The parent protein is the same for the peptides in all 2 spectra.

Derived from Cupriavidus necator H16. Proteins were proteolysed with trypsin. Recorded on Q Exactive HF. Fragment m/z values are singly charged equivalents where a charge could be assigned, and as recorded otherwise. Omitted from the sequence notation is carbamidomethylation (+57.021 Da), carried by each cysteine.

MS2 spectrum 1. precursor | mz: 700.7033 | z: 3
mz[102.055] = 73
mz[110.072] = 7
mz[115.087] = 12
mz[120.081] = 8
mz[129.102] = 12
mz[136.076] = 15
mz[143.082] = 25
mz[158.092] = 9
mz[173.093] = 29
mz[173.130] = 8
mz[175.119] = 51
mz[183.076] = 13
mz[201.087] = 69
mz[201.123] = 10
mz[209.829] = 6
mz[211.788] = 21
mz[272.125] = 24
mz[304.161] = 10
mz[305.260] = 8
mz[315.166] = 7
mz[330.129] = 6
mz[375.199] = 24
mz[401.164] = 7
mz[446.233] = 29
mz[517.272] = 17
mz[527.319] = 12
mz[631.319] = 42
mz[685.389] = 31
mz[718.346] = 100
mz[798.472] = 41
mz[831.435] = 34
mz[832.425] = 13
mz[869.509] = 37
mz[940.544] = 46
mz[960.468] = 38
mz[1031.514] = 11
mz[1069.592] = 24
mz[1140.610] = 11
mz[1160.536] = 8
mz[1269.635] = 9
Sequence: KGELVSAIAAEAELSNAAAER
Match confidence: firm, 99%
Annotated peaks: [(102.055, "immonium E"), (115.087, "int AA-CO"), (143.082, "int AA"), (158.092, "y1-NH3"), (173.093, "int AE-CO"), (175.119, "y1"), (183.076, "int AE-H2O"), (201.087, "int AE"), (201.123, "int LS"), (272.125, "int AAE"), (304.161, "y2"), (315.166, "b3"), (330.129, "int EAE"), (375.199, "y3"), (401.164, "int AEAE"), (446.233, "y4"), (517.272, "y5"), (527.319, "b5"), (631.319, "y6"), (685.389, "b7"), (718.346, "y7"), (798.472, "b8"), (831.435, "y8"), (869.509, "b9"), (940.544, "b10"), (960.468, "y9"), (1031.514, "y10"), (1069.592, "b11"), (1140.610, "b12"), (1160.536, "y11")]

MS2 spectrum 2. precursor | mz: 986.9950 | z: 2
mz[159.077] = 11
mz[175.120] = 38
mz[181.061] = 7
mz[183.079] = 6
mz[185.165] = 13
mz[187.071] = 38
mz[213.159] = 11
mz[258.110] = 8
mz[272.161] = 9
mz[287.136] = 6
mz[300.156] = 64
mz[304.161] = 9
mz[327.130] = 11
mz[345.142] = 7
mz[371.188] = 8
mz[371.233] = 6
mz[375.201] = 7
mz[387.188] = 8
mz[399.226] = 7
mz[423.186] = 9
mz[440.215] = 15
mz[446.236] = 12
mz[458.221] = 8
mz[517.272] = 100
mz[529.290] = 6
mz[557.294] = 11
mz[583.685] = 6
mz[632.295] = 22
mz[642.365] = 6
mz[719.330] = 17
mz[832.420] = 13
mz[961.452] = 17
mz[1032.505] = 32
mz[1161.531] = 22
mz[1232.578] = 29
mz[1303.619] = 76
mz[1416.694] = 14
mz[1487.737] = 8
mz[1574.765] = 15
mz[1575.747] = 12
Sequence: GELVSAIAAEAELSN[Deamidated]AAAER
Match confidence: firm, 99%
Annotated peaks: [(159.077, "a2"), (175.120, "y1"), (185.165, "int LV-CO"), (187.071, "b2"), (213.159, "int LV"), (258.110, "int N[Deamidated]AA"), (272.161, "a3"), (287.136, "y2-NH3"), (300.156, "b3"), (304.161, "y2"), (345.142, "int SN[Deamidated]AA"), (375.201, "y3"), (387.188, "int LSN[Deamidated]A"), (399.226, "b4"), (446.236, "y4"), (517.272, "y5"), (557.294, "b6"), (632.295, "y6"), (719.330, "y7"), (832.420, "y8"), (961.452, "y9"), (1032.505, "y10"), (1161.531, "y11"), (1232.578, "y12"), (1303.619, "y13"), (1416.694, "y14"), (1487.737, "y15"), (1574.765, "y16")]

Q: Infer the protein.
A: DNA-binding protein HU family (hupB3, Q0K1U9).

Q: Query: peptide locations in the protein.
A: KGELVSAIAAEAELSNAAAER (3-23), GELVSAIAAEAELSNAAAER (4-23).

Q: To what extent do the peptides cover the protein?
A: Of 93 residues, they cover 21 (23%).